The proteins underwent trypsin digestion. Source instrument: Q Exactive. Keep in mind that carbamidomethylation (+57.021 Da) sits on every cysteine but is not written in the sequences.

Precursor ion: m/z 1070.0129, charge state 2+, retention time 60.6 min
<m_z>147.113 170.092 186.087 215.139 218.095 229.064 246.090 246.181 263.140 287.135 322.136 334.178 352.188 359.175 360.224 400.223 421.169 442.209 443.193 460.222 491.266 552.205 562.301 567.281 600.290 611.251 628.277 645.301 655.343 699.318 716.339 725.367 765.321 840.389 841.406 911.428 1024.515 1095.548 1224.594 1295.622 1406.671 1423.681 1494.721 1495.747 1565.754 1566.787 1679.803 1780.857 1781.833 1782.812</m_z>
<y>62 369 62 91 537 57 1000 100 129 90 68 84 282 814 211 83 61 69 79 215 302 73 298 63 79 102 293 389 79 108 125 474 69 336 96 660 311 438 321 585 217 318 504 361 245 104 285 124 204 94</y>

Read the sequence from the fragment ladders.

Precursor m/z = 1070.0129, charge = 2+, neutral mass = 2138.011 Da.

With water plus a proton (19.018) as the starting point, the y ladder from the C-terminus reads:
y1 147.113: +128.095 = K
y2 246.181: +99.068 = V
y3 360.224: +114.043 = N
y4 491.266: +131.042 = M
y5 562.301: +71.035 = A
y6 725.367: +163.066 = Y
y7 840.389: +115.022 = D
y8 911.428: +71.039 = A
y9 1024.515: +113.087 = L/I
y10 1095.548: +71.033 = A
y11 1224.594: +129.046 = E
y12 1295.622: +71.028 = A
y13 1423.681: +128.059 = Q
y14 1494.721: +71.040 = A
y15 1565.754: +71.033 = A
y16 1679.803: +114.049 = N
y17 1780.857: +101.054 = T
The whole peptide (MH+) lies 358.16 above the last y ion, matching residues not identified by this step

b ladder from the N-terminus, baseline proton = 1.007:
b2 246.090: +245.083 = a gap that fits M + N (order open)
b3 359.175: +113.085 = L/I
b4 460.222: +101.047 = T
b6 645.301: +185.079 = a gap that fits A + N, or G + Q (order open)
b7 716.339: +71.038 = A

Result: <gap 245.083>LTNAAQAEALADYAMNVK, incomplete where a mass is shown. L = Leu or Ile.

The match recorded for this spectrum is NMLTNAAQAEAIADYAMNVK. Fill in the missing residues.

NM weighs 245.083, for the gap of 245.083.
The whole peptide comes to 2138.014 Da, against 2138.011 measured.

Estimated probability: 99%
Peak labels: 147.113: y1, 246.181: y2, 360.224: y3, 491.266: y4, 562.301: y5, 725.367: y6, 840.389: y7, 911.428: y8, 1024.515: y9, 1095.548: y10, 1224.594: y11, 1295.622: y12, 1423.681: y13, 1494.721: y14, 1565.754: y15, 1679.803: y16, 1780.857: y17, 246.090: b2, 359.175: b3, 460.222: b4, 645.301: b6, 716.339: b7, 1406.671: y13-NH3, 229.064: b2-NH3, 442.209: b4-H2O, 443.193: b4-NH3, 628.277: b6-NH3, 699.318: b7-NH3, 218.095: a2, 186.087: int NA, 215.139: int LT, 287.135: int TNA, 421.169: int ADYA